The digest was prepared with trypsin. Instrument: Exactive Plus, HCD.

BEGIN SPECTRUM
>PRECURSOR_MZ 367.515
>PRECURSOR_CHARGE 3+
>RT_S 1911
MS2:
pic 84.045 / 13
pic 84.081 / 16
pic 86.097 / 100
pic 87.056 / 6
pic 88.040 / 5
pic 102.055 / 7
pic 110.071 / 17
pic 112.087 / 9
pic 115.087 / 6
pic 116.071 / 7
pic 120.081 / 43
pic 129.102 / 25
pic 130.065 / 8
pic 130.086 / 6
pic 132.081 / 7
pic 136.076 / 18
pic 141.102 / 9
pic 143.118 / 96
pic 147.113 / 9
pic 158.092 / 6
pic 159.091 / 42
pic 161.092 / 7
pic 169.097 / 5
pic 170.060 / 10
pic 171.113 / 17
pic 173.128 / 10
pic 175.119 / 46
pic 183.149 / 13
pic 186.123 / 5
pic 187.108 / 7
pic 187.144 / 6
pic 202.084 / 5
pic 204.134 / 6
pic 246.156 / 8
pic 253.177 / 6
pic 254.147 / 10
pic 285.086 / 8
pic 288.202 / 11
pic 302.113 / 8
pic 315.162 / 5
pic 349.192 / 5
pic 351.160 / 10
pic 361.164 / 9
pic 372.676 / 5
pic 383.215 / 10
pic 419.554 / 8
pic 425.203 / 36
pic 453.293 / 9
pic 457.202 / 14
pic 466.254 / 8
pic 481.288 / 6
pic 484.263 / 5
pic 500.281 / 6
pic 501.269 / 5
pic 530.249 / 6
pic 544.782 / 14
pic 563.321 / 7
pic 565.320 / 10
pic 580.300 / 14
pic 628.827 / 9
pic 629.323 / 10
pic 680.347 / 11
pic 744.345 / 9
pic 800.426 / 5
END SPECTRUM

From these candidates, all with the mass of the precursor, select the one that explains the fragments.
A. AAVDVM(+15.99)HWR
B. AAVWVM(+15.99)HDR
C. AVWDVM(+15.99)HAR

Candidate C.

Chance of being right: 99%
Fragment assignments: imm. D at 88.040, imm. H at 110.071, imm. R-NH3 at 112.087, a2 at 143.118, y1-NH3 at 158.092, imm. W at 159.091, b2 at 171.113, y1 at 175.119, y2 at 246.156, y5++ at 315.162, y6++ at 372.676, y3 at 383.215, y7-NH3++ at 457.202, y4-CH4SO at 466.254, y4 at 530.249, y5-CH4SO at 565.320, y5 at 629.323, y6-CH4SO at 680.347, y6 at 744.345